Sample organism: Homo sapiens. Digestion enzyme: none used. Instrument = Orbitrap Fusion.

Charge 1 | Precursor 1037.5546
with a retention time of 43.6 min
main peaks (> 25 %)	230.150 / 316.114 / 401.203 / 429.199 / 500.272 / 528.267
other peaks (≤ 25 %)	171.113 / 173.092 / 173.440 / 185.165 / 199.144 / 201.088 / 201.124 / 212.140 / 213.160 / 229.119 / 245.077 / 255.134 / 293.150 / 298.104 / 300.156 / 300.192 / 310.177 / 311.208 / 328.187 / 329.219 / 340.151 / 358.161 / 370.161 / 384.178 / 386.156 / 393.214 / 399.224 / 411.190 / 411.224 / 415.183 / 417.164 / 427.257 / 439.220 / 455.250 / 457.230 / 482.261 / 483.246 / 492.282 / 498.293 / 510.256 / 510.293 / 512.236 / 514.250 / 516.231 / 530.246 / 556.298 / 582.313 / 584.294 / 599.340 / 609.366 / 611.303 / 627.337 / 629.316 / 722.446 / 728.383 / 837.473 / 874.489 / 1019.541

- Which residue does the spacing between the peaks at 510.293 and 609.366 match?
  The residue mass of valine (V) is 99.068, which matches the gap of 99.073.

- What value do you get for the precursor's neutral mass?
  A neutral mass of 1036.547 Da follows from (m/z − 1.00728) × 1.

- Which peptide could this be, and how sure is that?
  {"AEDLVVTKY": "99%"}

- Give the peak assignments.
  a2: 173.09
internal LV-CO: 185.17
internal VV: 199.14
b2: 201.09
internal VT: 201.12
internal TK-H2O: 212.14
internal LV: 213.16
internal DL: 229.12
internal TK: 230.15
internal ED: 245.08
internal VVT: 300.19
y2: 310.18
internal VTK-H2O: 311.21
b3: 316.11
internal DLV: 328.19
internal VTK: 329.22
internal EDL-H2O: 340.15
internal EDL: 358.16
y3-H2O: 393.21
a4: 401.20
b4-H2O: 411.19
y3: 411.22
internal DLVV: 427.26
b4: 429.20
internal EDLV: 457.23
y4-H2O: 492.28
a5: 500.27
b5-H2O: 510.26
y4: 510.29
b5: 528.27
a6: 599.34
y5: 609.37
b6: 627.34
y6: 722.45
b7: 728.38
y7: 837.47
prec-H2O: 1019.54